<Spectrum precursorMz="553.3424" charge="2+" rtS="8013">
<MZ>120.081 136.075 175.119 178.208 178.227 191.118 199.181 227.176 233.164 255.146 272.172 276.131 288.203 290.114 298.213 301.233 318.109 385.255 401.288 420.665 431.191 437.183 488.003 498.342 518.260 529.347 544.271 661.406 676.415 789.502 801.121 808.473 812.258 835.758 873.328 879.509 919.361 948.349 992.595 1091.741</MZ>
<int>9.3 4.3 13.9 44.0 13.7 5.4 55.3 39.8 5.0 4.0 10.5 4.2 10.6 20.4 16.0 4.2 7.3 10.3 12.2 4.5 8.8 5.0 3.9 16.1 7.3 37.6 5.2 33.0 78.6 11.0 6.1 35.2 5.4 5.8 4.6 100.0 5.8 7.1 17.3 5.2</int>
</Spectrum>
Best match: ILAFYLLPR
Assignment confidence: secure, 99%
Could also be: none
Mods: none; Chemical formula: C56H88N12O11; Precursor mass error: +0.6 ppm; Intensity explained: 53%; Protein: Complement C3 (LOC714514, A0A5F7ZKP5); Observed mass: 1104.670 Da
Ion assignments:
175.119: y1+
272.172: y2+
385.255: y3+
498.342: y4+
661.406: y5+
808.473: y6+
879.509: y7+
992.595: y8+
227.176: b2+
298.213: b3+
255.146: y2-NH3+
199.181: a2+
120.081: Imm-F
136.075: Imm-Y

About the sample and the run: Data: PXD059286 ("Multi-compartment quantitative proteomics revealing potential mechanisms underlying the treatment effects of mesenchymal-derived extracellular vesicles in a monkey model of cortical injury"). Biological source: Macaca mulatta. Recorded for this sample: material: depleted plasma; health: cortical injury of primary motor cortex; time: 14 days after injury (before second infusion). Peptides were produced with trypsin as the protease. Instrument: Orbitrap Fusion Lumos (fragmentation by HCD).